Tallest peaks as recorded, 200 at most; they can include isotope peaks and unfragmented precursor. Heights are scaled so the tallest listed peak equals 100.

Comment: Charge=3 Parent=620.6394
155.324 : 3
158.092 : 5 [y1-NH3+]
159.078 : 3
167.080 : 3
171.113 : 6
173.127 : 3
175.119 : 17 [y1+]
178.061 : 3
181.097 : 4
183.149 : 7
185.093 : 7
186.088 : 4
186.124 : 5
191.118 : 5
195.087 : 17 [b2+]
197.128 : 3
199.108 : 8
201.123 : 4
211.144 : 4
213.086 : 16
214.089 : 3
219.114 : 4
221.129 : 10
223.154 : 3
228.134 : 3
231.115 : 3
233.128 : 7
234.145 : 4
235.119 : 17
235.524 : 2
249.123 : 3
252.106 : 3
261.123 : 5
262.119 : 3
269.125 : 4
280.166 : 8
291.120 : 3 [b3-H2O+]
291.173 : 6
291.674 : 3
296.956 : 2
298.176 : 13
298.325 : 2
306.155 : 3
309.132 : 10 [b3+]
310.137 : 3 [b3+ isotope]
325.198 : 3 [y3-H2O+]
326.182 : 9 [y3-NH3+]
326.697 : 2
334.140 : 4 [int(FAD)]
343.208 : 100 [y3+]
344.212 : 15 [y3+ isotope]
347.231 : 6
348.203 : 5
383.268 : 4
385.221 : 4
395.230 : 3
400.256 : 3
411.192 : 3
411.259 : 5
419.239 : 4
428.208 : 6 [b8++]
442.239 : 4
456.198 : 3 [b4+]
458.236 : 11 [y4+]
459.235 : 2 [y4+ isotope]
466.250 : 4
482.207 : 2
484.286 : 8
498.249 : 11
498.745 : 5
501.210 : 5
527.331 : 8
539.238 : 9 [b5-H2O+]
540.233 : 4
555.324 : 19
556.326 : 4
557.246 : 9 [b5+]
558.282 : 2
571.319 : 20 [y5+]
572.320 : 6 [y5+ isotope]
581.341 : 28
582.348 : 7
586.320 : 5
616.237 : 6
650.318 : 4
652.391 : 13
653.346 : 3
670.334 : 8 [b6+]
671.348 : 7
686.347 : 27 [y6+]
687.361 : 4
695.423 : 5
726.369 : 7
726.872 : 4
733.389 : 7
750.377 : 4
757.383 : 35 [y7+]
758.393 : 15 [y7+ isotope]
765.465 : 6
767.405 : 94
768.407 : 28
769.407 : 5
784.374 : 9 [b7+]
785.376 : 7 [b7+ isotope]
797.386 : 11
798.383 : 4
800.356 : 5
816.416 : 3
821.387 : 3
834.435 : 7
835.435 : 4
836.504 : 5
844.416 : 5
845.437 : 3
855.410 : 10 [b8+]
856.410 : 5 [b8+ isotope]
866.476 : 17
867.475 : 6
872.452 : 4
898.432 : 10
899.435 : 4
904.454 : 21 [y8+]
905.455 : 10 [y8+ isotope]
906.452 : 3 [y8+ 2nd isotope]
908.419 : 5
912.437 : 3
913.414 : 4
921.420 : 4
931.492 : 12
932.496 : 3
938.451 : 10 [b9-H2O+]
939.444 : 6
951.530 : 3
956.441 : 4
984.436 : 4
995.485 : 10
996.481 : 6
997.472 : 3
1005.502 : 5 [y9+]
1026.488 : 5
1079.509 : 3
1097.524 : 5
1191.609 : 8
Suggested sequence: GHNFTLNATFADIDPAR
ID confidence: 99%
Elemental formula: C82H122N24O26; Precursor mass error: +0.1 ppm; Explained intensity: 36%; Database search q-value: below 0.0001
Probably mixed in: RVEGLPDVPTFGEM(+15.99)GLK/3 at m/z 620.99, with b3+ 385.221, b4+ 442.239, b5+ 555.324, y6+ 650.318, b7+ 767.405, y7+ 797.386, b8+ 866.476, y8+ 898.432, y9+ 995.485

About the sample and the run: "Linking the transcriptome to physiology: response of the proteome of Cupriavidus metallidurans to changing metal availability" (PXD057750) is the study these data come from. Species of origin: Cupriavidus metallidurans CH34. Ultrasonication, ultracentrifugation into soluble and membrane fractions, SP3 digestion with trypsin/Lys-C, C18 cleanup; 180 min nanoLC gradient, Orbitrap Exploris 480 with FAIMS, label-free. Experimental condition: medium: Tris-buffered mineral salt medium with sodium gluconate. Proteolysis: trypsin. The instrument in this experiment was Orbitrap Exploris 480; ions were fragmented by HCD.